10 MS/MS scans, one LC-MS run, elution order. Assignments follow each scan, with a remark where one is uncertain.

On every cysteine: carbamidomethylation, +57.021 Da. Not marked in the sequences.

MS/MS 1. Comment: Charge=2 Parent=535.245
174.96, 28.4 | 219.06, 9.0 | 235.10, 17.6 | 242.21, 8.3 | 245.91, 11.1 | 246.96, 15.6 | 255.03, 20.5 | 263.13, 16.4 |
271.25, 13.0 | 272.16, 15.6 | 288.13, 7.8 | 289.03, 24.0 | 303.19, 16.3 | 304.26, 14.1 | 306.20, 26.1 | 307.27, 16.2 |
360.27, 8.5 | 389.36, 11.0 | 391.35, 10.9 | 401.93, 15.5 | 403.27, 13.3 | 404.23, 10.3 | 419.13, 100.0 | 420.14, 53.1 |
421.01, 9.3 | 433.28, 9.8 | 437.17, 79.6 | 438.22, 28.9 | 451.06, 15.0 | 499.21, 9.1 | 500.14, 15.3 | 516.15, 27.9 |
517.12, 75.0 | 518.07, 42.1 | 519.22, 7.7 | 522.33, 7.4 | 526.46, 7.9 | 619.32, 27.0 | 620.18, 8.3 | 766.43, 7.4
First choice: no confident match

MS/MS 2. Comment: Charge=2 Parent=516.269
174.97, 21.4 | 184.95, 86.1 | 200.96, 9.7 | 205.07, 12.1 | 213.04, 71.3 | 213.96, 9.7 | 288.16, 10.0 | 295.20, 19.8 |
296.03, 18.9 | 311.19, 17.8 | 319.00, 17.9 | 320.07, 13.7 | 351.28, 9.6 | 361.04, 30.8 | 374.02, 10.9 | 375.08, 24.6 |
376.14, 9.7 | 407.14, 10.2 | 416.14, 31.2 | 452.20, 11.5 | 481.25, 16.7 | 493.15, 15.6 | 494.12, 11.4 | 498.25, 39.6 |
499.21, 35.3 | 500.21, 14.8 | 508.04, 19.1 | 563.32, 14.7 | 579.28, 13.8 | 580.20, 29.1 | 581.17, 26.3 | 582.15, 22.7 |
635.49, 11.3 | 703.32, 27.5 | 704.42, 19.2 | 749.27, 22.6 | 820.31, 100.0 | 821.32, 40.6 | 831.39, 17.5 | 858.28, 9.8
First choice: no peptide assigned

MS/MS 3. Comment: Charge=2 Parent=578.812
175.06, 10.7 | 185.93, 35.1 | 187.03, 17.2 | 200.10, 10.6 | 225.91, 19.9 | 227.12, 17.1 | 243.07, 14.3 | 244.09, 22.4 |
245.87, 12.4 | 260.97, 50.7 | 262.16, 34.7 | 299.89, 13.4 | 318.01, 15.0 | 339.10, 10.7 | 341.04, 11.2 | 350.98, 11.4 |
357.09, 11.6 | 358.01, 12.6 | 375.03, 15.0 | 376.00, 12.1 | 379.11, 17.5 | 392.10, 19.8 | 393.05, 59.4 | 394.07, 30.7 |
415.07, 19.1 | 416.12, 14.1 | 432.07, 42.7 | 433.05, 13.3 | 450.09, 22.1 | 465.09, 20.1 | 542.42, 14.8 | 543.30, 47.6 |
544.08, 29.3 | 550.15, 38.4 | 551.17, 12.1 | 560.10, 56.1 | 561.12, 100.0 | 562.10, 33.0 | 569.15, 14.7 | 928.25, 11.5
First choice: unassigned

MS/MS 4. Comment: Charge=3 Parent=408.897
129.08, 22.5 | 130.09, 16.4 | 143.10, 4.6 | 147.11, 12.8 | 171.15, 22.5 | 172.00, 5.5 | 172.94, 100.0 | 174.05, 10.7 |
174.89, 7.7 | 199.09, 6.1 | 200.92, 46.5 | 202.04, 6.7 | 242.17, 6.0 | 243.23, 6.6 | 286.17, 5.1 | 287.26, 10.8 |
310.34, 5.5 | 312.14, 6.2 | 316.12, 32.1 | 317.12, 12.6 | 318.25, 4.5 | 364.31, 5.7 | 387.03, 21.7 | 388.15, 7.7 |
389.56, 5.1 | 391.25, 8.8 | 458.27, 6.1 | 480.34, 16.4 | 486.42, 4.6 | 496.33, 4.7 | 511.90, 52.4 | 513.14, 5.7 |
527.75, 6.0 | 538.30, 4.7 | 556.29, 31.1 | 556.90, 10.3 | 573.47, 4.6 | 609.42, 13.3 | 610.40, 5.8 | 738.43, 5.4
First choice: IGASSAIEALHR
Match confidence: highly likely, 90%
Calculated mass: 1223.6622 Da; Matched intensity: 15%
Fragment matches:
* 556.29 = y11^2
* 171.15 = b2
* 312.14 = y2
* 242.17 = b3
* 527.75 = y10^2
* 738.43 = y6
* 496.33 = y4
* 143.10 = a2

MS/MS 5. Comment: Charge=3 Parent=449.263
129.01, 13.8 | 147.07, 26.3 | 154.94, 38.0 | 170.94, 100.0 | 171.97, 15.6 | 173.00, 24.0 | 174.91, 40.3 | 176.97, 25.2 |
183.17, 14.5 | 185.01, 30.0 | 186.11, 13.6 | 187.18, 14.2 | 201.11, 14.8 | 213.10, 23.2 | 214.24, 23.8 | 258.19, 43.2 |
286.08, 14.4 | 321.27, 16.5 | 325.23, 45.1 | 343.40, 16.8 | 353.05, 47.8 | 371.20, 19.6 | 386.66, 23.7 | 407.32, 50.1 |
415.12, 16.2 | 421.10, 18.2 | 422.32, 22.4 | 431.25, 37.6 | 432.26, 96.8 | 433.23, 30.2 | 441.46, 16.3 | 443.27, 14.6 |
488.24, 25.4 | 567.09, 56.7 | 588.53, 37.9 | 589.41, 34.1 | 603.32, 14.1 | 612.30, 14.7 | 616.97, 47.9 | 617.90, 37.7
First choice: no confident match

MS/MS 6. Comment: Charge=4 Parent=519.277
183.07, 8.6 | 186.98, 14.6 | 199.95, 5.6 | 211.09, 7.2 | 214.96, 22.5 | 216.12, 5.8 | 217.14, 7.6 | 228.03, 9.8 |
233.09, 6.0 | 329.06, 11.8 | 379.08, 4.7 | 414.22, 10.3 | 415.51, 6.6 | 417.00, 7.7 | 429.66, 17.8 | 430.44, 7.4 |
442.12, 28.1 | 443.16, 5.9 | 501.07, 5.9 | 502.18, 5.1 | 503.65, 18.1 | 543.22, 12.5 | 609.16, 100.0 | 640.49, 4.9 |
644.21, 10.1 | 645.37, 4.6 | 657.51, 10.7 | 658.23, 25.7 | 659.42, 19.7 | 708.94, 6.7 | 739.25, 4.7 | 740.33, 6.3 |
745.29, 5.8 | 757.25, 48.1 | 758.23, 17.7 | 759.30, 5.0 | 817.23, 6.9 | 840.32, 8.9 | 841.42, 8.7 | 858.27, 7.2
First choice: no confident match

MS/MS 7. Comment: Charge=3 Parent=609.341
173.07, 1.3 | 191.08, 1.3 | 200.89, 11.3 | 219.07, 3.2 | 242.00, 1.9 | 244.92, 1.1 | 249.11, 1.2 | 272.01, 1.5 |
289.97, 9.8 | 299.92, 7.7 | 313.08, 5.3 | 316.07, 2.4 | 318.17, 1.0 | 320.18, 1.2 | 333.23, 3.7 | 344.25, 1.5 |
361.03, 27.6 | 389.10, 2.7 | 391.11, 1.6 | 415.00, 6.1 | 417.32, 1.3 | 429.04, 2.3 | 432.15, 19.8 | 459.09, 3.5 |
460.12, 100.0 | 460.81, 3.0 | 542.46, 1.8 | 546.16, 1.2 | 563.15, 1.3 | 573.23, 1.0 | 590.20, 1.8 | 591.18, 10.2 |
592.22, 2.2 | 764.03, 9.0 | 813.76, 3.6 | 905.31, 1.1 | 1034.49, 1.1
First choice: AAFSMNVRTFVLVKDK
Match confidence: less likely, 35%
Fragment matches:
* 361.03 = b7^2
* 289.97 = b3

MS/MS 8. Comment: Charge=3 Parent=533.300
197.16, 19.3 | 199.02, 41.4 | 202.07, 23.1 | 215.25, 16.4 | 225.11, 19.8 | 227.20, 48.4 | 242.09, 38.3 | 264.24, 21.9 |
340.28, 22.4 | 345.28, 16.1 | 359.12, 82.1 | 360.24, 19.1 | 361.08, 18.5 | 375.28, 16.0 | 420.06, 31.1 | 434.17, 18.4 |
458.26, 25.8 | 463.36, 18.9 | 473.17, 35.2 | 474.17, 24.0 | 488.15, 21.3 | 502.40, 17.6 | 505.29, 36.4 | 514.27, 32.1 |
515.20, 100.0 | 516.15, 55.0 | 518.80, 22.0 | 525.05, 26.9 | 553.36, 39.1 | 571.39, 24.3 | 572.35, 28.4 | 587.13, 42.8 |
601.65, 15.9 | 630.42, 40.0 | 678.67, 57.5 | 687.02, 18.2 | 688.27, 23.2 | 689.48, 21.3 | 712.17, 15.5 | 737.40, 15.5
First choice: GALDTLGNRINGLQR
Match confidence: about even, 60%
Fragment matches:
* 678.67 = y12^2
* 587.13 = y5
* 242.09 = b3
* 473.17 = y4
* 514.27 = y9^2
* 458.26 = b5

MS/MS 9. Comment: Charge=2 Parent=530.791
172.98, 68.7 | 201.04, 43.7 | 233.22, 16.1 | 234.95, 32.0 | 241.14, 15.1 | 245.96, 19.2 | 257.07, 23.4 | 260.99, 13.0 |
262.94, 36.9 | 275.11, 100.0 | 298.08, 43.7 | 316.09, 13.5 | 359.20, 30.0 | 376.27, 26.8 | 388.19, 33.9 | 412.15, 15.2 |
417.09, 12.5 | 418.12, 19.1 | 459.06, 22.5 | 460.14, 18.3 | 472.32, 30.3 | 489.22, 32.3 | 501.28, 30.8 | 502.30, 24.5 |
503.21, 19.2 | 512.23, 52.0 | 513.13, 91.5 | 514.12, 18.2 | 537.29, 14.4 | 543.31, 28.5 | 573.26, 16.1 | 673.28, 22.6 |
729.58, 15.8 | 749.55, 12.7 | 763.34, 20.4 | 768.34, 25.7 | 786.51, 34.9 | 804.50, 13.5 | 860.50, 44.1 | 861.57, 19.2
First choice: unidentified

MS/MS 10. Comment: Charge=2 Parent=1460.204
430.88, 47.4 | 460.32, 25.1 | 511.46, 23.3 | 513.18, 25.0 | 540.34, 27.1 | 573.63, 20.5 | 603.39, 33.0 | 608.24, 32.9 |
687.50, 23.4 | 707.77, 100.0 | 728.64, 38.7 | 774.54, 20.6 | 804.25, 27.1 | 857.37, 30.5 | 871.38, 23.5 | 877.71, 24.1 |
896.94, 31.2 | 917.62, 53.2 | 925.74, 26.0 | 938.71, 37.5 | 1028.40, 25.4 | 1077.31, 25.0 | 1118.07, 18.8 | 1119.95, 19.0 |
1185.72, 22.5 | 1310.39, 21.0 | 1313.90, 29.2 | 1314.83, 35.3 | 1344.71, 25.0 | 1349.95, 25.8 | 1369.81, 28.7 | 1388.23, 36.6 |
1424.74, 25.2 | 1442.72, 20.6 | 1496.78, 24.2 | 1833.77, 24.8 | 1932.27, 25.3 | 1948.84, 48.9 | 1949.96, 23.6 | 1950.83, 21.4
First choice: unknown

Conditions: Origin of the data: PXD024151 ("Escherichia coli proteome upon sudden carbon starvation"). Material from Escherichia coli was analysed. Sample details: material: cells. Proteins were digested with trypsin. The measurements used LTQ Orbitrap Elite as the mass spectrometer and CID for fragmentation. MS2 resolution: low (0.5 m/z tolerance).